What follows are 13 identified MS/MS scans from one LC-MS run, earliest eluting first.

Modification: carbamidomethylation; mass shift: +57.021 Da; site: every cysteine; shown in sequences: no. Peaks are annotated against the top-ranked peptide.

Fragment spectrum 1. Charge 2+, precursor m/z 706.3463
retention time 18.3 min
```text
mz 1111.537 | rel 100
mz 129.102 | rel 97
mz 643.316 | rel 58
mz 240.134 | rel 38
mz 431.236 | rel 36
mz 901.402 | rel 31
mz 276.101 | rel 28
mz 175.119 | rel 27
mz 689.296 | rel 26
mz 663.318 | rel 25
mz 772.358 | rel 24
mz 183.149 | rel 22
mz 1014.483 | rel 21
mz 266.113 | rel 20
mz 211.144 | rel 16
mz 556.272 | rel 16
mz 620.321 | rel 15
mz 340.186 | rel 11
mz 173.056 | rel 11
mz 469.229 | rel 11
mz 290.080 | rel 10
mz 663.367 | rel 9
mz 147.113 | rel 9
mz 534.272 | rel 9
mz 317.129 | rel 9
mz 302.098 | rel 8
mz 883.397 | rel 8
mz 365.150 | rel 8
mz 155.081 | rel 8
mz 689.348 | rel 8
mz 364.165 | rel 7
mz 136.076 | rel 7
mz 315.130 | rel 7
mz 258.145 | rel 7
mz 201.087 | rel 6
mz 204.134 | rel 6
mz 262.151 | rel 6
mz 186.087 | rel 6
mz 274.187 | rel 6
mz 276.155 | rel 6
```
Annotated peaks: 173.056: b1; 175.119: y1; 183.149: int PL-28; 186.087: int QG; 211.144: int PL; 315.130: int DAQ; 340.186: int PLE; 431.236: y4; 469.229: int PLEE; 556.272: y10^2+; 620.321: y11^2+; 643.316: y6; 772.358: y7; 883.397: y8-18; 901.402: y8; 1014.483: y9; 1111.537: y10
Possible sequences:
  [+43.0058]-EKPLEEPDAQGR (prob. 99%)
Species: Homo sapiens; Neutral mass: 1410.678 Da

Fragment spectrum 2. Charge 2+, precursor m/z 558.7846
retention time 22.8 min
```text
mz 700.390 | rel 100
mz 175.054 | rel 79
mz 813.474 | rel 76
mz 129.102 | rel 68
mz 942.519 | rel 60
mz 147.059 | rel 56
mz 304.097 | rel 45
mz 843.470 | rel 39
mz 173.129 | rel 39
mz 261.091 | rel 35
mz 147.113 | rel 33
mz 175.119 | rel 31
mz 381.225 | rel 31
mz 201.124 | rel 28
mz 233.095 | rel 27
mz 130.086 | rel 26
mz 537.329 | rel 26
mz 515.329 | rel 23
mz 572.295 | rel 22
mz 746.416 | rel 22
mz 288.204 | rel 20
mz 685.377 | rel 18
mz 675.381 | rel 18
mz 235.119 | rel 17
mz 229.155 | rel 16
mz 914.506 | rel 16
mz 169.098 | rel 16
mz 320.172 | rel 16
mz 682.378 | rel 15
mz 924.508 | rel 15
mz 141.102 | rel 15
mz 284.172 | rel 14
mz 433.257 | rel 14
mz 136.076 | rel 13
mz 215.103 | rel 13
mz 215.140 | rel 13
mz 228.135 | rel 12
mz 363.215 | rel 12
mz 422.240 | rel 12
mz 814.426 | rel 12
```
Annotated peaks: 129.102: y1-18; 130.086: y1-17; 136.076: imm. Y; 147.059: a1; 147.113: y1; 175.054: b1; 235.119: int PH; 284.172: y2; 304.097: b2; 320.172: int YR; 363.215: y3-18; 381.225: y3; 433.257: int IYR; 537.329: y4; 700.390: y5; 813.474: y6; 924.508: y7-18; 942.519: y7
Possible sequences:
  [+43.0058]-MEIYRPHK (prob. 99%)
Neutral mass: 1115.555 Da

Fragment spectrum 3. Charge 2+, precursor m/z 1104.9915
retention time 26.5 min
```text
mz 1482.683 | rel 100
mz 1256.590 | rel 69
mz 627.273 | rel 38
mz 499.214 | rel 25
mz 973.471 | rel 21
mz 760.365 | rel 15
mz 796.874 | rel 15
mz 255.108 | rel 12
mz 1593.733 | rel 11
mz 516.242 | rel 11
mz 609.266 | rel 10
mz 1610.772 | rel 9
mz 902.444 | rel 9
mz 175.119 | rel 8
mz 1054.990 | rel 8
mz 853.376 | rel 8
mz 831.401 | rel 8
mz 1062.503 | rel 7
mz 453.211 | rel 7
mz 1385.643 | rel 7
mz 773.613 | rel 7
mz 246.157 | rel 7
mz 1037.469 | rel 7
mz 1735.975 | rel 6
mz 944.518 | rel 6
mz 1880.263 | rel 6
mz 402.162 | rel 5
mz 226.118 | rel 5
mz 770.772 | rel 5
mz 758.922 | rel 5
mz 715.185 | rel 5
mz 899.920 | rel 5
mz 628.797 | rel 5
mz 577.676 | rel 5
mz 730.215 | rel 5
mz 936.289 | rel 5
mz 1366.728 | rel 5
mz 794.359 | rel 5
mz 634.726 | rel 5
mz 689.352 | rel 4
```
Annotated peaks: 175.119: y1; 226.118: int QP; 246.157: y2; 255.108: b3; 402.162: int SGEQ; 499.214: int PGASGE; 628.797: y14^2+; 760.365: y8; 796.874: y17-18^2+; 831.401: y9; 902.444: y10; 973.471: y11; 1054.990: y23^2+; 1256.590: y14; 1385.643: y15; 1482.683: y16; 1593.733: y17-17; 1610.772: y17
Possible sequences:
  [+43.0058]-GPGASGEQPEPGEAAAGGAAEEAR (prob. 99%)
Species: Homo sapiens; Neutral mass: 2207.968 Da

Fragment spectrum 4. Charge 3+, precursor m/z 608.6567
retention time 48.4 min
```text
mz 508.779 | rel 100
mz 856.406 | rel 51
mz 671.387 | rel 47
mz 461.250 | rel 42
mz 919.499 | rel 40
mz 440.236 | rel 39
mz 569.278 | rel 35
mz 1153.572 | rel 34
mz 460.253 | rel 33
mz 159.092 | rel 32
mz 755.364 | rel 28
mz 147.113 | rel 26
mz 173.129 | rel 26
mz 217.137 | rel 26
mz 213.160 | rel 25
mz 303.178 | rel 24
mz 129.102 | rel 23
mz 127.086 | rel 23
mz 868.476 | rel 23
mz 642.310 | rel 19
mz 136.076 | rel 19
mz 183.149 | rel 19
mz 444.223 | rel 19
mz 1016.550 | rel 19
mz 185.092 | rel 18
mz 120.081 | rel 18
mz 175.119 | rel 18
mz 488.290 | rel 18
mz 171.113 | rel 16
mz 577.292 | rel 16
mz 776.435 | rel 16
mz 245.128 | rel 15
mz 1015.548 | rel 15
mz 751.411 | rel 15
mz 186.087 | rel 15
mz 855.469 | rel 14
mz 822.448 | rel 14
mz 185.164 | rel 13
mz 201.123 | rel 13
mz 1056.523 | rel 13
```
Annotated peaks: 120.081: imm. F; 159.092: imm. W; 173.129: int SI-28; 175.119: y1; 185.092: int PS; 186.087: int GQ; 201.123: int SI; 245.128: int FP; 303.178: y3; 440.236: y4; 444.223: b4-17; 461.250: b4; 569.278: y5; 577.292: y10^2+; 671.387: b6; 751.411: b7-17; 755.364: y6; 855.469: b8; 856.406: y7; 1056.523: y9; 1153.572: y10
Possible sequences:
  KGQFPIPSITWEHAGR (prob. 99%)
Species: Homo sapiens; Neutral mass: 1822.948 Da

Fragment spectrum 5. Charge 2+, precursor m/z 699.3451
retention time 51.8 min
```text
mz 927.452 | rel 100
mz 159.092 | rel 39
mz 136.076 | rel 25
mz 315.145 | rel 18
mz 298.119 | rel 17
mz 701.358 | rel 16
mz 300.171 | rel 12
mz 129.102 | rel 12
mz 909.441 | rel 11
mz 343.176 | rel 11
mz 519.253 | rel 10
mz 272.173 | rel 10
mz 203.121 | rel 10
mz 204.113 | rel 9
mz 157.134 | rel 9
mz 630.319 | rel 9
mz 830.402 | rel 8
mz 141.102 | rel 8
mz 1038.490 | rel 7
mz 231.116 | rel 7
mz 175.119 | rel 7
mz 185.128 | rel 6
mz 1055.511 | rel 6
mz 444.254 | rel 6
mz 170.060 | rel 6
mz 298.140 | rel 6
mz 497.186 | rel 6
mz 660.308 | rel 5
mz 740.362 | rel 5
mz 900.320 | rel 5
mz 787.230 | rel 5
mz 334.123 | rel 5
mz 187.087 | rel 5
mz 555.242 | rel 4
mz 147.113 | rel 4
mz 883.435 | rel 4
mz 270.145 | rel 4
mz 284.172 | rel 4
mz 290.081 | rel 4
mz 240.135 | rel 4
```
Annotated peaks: 129.102: a1; 159.092: imm. W; 175.119: y1; 270.145: int ATP; 272.173: y2; 298.140: int PEA; 315.145: int WQ; 343.176: b2; 444.254: y4; 519.253: y10-18^2+; 555.242: int PEAGEA; 630.319: y6; 701.358: y7; 830.402: y8; 909.441: y9-18; 927.452: y9; 1038.490: y10-17; 1055.511: y10
Possible sequences:
  [+43.0058]-LWQPEAGEATPR (prob. 99%)
Species: Homo sapiens; Neutral mass: 1396.676 Da

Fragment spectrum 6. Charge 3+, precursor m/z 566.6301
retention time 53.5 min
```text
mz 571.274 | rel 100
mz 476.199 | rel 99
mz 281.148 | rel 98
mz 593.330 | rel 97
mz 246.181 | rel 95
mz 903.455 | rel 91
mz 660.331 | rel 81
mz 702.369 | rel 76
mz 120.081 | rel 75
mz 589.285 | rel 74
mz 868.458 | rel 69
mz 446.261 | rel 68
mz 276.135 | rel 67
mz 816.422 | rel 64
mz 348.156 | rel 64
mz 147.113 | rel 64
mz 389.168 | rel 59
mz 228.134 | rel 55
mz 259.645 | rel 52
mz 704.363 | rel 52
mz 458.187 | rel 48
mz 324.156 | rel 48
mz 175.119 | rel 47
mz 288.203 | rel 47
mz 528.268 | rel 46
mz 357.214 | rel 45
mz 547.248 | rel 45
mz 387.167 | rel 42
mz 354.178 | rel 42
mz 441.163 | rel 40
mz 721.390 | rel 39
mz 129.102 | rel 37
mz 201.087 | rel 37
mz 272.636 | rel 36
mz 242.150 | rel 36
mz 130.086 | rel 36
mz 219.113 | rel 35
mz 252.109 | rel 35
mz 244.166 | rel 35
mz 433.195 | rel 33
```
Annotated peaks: 120.081: imm. F; 129.102: y1-18; 130.086: y1-17; 147.113: y1; 201.087: int AE; 219.113: int FA; 242.150: int LQ; 246.181: y2; 252.109: b2; 276.135: int QF; 348.156: int FAE; 357.214: y3-18; 389.168: b3; 446.261: y4; 458.187: b4-18; 476.199: b4; 571.274: b5-18; 589.285: b5; 593.330: y5; 702.369: b6; 704.363: y6-17; 721.390: y6; 868.458: y7
Possible sequences:
  [+43.0058]-HAHSILQFQFAEVK (prob. 99%)
Species: Homo sapiens; Neutral mass: 1696.868 Da

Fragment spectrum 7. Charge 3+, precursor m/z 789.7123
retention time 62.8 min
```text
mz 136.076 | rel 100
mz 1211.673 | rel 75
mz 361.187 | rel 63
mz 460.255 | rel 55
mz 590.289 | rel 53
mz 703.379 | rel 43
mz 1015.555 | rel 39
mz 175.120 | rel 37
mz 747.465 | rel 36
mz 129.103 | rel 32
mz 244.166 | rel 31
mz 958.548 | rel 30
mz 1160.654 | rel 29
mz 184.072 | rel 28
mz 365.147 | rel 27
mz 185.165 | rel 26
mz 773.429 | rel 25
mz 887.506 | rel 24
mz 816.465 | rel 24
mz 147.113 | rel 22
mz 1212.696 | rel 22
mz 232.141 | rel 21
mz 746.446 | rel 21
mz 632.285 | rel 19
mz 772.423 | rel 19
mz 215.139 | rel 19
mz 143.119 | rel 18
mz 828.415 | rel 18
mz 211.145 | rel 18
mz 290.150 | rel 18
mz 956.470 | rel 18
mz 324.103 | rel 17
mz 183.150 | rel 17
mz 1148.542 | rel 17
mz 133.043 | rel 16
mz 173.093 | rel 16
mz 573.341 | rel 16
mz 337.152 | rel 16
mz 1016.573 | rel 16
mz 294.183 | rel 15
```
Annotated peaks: 133.043: imm. C(cam); 136.076: imm. Y; 175.120: y1; 184.072: b2-18; 215.139: int LT; 232.141: y2; 324.103: int YC; 337.152: a3; 361.187: y3; 365.147: b3; 590.289: y5; 632.285: int PYSHF; 703.379: y6; 816.465: y7; 887.506: y8; 958.548: y9; 1015.555: y10; 1211.673: y12
Possible sequences:
  [+43.0058]-SAYCPYSHFPVGAALLTQEGR (prob. 99%)
Species: Homo sapiens; Neutral mass: 2366.115 Da

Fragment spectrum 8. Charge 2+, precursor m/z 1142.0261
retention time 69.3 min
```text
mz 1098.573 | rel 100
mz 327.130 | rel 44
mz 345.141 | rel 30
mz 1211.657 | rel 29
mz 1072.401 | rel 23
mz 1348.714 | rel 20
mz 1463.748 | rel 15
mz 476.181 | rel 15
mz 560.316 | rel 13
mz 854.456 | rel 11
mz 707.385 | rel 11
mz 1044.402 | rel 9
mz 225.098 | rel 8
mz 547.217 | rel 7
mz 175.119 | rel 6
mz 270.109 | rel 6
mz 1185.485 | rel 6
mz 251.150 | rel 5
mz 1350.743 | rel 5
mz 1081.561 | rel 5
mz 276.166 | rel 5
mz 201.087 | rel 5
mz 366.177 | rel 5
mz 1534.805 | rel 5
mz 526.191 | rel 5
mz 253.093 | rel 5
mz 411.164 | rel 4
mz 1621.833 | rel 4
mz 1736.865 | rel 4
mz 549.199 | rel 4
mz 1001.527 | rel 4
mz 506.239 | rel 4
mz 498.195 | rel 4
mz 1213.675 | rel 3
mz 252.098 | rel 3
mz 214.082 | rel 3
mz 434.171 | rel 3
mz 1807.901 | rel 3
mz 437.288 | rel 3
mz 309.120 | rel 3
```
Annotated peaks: 175.119: y1; 251.150: int HL; 276.166: y2; 345.141: int ADSA; 560.316: y5; 707.385: y6; 854.456: y7; 1001.527: y8; 1072.401: b11; 1098.573: y9; 1185.485: b12; 1211.657: y10; 1348.714: y11
Possible sequences:
  [+43.0058]-ASSGMADSANHLPFFFGNITR (prob. 90%)
Species: Homo sapiens; Neutral mass: 2282.038 Da

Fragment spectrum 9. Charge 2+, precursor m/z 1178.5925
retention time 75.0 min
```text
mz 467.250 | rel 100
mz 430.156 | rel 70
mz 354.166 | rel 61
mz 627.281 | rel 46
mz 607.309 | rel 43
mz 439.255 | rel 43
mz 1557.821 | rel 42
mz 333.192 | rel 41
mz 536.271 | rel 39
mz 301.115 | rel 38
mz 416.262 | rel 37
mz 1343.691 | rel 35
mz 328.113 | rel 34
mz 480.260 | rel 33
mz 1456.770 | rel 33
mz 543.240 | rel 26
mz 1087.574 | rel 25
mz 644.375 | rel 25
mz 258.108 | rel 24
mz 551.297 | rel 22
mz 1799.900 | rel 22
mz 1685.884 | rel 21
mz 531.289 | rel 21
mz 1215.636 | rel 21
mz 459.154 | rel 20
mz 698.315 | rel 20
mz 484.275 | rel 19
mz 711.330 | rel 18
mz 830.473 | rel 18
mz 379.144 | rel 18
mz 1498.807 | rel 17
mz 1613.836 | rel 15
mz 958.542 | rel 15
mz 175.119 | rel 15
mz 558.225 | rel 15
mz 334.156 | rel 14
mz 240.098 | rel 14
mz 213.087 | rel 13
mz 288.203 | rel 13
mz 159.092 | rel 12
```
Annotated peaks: 175.119: y1; 288.203: y2; 301.115: b2; 416.262: y3; 430.156: b3; 531.289: y4; 543.240: b4; 644.375: y5; 830.473: y7; 1087.574: y9; 1215.636: y10; 1343.691: y11; 1456.770: y12; 1557.821: y13; 1685.884: y14
Possible sequences:
  [+43.0058]-EQELQQTLQQEQSVLDQLR (prob. 99%)
Species: Homo sapiens; Neutral mass: 2355.170 Da

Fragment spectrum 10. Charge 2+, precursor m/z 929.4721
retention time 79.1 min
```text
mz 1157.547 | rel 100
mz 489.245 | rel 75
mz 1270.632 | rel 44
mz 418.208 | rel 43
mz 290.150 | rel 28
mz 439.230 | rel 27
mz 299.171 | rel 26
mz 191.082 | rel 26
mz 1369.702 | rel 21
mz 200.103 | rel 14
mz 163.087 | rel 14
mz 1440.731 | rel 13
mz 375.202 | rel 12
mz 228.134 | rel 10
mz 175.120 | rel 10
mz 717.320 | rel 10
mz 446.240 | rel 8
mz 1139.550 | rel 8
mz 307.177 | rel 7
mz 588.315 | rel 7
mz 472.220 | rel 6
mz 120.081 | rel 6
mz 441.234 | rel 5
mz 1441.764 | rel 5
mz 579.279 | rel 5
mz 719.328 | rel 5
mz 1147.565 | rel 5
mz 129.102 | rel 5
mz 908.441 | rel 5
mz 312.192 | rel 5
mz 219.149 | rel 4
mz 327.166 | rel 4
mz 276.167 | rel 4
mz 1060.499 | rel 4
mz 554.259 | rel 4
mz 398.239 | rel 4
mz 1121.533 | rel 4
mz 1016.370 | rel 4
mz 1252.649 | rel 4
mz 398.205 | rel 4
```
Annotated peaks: 120.081: imm. F; 163.087: a1; 175.120: y1; 191.082: b1; 200.103: int QA; 228.134: int VQ; 276.167: y2; 290.150: b2; 299.171: int VQA; 312.192: int IPT; 398.239: int VQAV; 418.208: b3; 439.230: y3; 441.234: int PTIE; 472.220: b4-17; 489.245: b4; 554.259: y4; 579.279: y9^2+; 588.315: b5; 717.320: y5; 719.328: int PTIEYD; 1060.499: y8; 1157.547: y9; 1270.632: y10; 1369.702: y11; 1440.731: y12
Possible sequences:
  [+43.0058]-FVQAVIPTIEYDYTR (prob. 99%)
Species: Homo sapiens; Neutral mass: 1856.930 Da

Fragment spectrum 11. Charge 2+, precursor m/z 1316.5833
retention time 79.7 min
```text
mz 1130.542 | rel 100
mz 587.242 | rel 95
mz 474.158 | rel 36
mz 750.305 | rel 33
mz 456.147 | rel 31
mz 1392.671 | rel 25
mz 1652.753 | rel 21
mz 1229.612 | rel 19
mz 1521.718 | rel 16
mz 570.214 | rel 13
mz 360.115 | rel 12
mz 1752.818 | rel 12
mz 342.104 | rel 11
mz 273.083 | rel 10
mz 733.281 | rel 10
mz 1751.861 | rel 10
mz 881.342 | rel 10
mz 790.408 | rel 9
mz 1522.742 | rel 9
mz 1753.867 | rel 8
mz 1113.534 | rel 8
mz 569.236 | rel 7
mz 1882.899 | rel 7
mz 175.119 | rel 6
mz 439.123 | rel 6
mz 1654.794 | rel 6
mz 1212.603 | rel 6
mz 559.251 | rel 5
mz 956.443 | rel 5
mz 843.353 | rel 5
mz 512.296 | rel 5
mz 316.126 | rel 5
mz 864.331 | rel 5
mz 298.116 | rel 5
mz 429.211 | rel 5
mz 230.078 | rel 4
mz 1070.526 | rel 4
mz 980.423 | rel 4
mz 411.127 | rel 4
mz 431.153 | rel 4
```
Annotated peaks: 175.119: y1; 273.083: b2; 298.116: int NSN-18; 316.126: int NSN; 342.104: b3-18; 360.115: b3; 429.211: int NSNL; 456.147: b4-18; 474.158: b4; 512.296: y4; 559.251: a5; 569.236: b5-18; 570.214: b5-17; 587.242: b5; 733.281: b6-17; 750.305: b6; 790.408: y6; 864.331: b7-17; 881.342: b7; 980.423: b8; 1130.542: y10; 1229.612: y11; 1392.671: y12; 1521.718: y13; 1652.753: y14
Possible sequences:
  [+43.0058]-DNSNLYMVMEYVPGGEMFSHLR (prob. 99%)
Neutral mass: 2631.152 Da

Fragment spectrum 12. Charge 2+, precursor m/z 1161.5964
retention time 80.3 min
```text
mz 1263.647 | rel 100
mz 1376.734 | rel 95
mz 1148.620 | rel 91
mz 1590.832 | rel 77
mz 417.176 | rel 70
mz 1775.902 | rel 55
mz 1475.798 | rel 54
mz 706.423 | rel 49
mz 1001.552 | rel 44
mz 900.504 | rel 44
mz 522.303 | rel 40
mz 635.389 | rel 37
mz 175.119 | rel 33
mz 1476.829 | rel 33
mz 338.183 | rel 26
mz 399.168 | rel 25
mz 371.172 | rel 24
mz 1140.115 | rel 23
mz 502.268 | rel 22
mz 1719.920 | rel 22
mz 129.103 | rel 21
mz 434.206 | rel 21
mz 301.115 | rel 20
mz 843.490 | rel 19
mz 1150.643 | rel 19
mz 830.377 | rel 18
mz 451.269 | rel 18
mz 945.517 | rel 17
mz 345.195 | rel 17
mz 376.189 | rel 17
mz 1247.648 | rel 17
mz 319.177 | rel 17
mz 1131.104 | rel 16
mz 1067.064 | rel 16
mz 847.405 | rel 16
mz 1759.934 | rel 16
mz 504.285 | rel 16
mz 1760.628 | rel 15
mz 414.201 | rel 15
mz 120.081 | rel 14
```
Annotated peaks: 120.081: imm. F; 175.119: y1; 301.115: int GQD; 319.177: b2; 338.183: y2; 376.189: int FDL; 414.201: int DLGQ; 417.176: b3-17; 434.206: b3; 451.269: y3; 522.303: y4; 635.389: y5; 706.423: y6; 830.377: b7-17; 843.490: y7; 847.405: b7; 900.504: y8; 1001.552: y9; 1148.620: y10; 1263.647: y11; 1376.734: y12; 1475.798: y13; 1590.832: y14; 1775.902: y16
Possible sequences:
  [+43.0058]-KFDLGQDVIDFTGHALALYR (prob. 99%)
Neutral mass: 2321.178 Da

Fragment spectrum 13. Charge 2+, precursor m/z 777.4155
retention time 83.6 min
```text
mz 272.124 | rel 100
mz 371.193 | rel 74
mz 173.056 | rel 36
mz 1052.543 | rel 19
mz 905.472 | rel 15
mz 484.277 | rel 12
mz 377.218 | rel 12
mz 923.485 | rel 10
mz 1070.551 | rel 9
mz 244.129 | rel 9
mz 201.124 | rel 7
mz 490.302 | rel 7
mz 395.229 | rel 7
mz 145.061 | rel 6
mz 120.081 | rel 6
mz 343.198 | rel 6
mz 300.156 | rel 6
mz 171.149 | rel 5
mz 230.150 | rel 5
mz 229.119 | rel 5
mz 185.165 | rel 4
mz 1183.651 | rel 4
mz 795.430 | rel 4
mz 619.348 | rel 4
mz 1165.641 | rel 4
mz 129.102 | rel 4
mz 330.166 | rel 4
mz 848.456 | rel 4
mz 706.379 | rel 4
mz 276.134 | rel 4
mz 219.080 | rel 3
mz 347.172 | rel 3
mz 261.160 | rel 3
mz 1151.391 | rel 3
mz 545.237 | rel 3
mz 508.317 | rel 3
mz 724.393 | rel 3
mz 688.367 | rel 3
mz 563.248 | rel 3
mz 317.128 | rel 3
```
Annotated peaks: 120.081: imm. F; 129.102: y1-18; 145.061: a1; 173.056: b1; 230.150: y2-18; 244.129: a2; 261.160: int IF; 272.124: b2; 276.134: int FGA; 330.166: int SEL; 343.198: a3; 347.172: int FGAA; 371.193: b3; 377.218: y3-18; 395.229: y3; 484.277: b4; 490.302: y4-18; 508.317: y4; 619.348: y5-18; 688.367: b6; 706.379: y6-18; 724.393: y6; 795.430: y7; 848.456: y8-18; 905.472: y9-18; 923.485: y9; 1052.543: y10-18; 1070.551: y10
Possible sequences:
  [+43.0058]-EVVIFGAASELFTK (prob. 99%)
Species: Homo sapiens; Neutral mass: 1552.816 Da

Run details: Sample organism: Homo sapiens. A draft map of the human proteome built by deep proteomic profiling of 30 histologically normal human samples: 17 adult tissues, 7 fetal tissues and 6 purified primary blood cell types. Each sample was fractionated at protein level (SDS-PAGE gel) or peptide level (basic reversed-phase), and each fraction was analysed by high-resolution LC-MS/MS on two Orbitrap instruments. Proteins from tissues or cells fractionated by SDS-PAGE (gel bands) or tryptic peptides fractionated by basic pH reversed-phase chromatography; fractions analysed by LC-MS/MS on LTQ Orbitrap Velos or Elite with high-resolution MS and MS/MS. The sample: clinical group: histologically normal; time: adult; material: monocytes; extract: basic reversed-phase peptide fractionation; method: basic reversed-phase fractionation, LTQ Orbitrap Elite; fraction: 03. Digested with trypsin. These are HCD spectra.